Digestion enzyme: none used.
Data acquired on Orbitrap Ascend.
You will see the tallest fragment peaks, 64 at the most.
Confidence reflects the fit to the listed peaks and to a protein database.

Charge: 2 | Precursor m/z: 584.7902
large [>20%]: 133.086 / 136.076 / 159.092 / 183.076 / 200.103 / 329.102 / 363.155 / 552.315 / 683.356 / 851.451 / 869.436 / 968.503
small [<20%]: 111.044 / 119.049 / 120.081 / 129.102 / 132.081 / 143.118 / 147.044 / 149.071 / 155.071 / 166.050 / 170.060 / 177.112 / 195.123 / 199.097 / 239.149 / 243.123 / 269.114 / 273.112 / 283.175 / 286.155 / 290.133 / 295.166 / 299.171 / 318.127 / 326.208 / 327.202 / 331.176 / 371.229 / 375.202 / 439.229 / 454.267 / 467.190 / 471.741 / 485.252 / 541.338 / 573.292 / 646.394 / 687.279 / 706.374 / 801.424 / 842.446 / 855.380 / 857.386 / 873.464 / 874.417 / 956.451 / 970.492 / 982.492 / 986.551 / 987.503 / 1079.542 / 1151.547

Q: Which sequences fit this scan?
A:
- WMEKELGLY (0.99)

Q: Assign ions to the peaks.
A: y2 +LY (295.166), y7 (851.451), y8 +M (982.492), b2 +WM (318.127), b7 (874.417), b8 +L (987.503), b5-NH3 (687.279), b7-NH3 (857.386), b8-H2O++ (485.252), a2 (290.133), immonium Y (136.076), immonium W (159.092)
Likely also present: AQVWMITRY/2 at m/z 584.30, with b2 (200.103), b3 (299.171), y3 (439.229), y4 (552.315), y5 (683.356), y6 (869.436), y7 (968.503)